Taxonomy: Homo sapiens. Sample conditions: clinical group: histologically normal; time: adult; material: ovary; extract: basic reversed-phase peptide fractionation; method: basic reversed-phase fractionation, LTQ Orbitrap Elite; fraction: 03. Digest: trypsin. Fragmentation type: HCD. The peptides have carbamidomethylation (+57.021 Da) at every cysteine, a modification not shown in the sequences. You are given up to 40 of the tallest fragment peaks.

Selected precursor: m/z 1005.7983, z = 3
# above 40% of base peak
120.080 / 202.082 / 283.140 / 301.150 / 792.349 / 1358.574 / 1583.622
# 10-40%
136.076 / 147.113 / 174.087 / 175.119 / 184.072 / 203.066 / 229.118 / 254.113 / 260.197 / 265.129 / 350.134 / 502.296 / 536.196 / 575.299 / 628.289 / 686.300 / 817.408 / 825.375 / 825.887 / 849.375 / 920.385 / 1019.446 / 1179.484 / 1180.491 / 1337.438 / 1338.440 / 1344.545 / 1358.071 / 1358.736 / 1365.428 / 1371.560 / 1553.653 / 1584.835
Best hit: NSVPSSLNEYEVLPN(+0.98)GCEAHWEVVER
Probability: 90%
Alternatives: none in contention
PTMs: deamidation on N15
Elemental formula: C130H195N35O46S
Mass error: +0.5 ppm
Matched intensity: 34%
Cleavages seen: 7 of 25
Order taken from the database: N1-S2, P4-L13, P14-N15, G16-H20, W21-E22, V23-E25
Annotated peaks: 136.08: immonium Y, 174.09: a2+, 175.12: y1+, 184.07: b2-H2O+, 202.08: b2+, 283.14: b3-H2O+, 301.15: b3+, 502.30: y4+, 536.20: int NEYE, 628.29: int PSSLNE, 686.30: y11++, 792.35: y13++, 817.41: y6+